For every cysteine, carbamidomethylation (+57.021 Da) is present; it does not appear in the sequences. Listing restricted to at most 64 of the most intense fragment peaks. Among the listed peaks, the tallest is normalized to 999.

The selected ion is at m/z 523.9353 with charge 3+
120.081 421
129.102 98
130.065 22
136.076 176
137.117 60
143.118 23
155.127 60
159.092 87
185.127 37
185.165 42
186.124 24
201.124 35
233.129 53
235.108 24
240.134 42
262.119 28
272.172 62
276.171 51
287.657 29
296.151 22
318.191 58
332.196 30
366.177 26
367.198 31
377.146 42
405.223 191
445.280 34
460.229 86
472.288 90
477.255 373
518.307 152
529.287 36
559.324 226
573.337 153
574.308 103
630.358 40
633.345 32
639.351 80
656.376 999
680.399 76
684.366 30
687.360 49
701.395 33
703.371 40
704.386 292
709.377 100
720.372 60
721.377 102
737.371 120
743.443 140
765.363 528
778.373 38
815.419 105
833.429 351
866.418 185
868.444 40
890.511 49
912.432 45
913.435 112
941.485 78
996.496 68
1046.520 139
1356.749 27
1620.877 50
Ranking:
#1 K(+8.01)PDQPYEWLSYK(+8.01) - 0.99
PTMs: a heavy SILAC label on K1 and a heavy SILAC label on K12; Elemental formula: C62[13C]12H104N12[15N]4O21; Precursor error: -0.3 ppm; Matched intensity: 38%; Source protein: Long-chain-fatty-acid--CoA ligase 1 (ACSL1, P33121)
Peaks accounted for:
- imm(Y), 136.076
- y1-H2O, 137.117
- y1, 155.127
- imm(W), 159.092
- b5++, 287.657
- y2, 318.191
- y3, 405.223
- b4-NH3, 460.229
- b4, 477.255
- y4, 518.307
- b5, 574.308
- y5-NH3, 687.360
- y5, 704.386
- a6, 709.377
- b6, 737.371
- y6-H2O, 815.419
- y6, 833.429
- b7, 866.418
- y7, 996.496

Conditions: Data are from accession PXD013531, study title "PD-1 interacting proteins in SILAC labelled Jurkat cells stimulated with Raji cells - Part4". The sample material stems from Homo sapiens. The study identifies proteins that interact with PD-1 in Jurkat T cells expressing Twin-Strep-tagged PD-1 after contact with SILAC heavy-labelled Raji B cells, expressing or lacking PD-L1, that present the superantigen SEE. Cells were analysed before stimulation and after 2 min of stimulation, in three independent replicates. Peptides were generated by digestion with trypsin. The spectra were recorded on Orbitrap Fusion Lumos. Processing: isotope clusters collapsed and converted to charge 1; other peaks left as measured.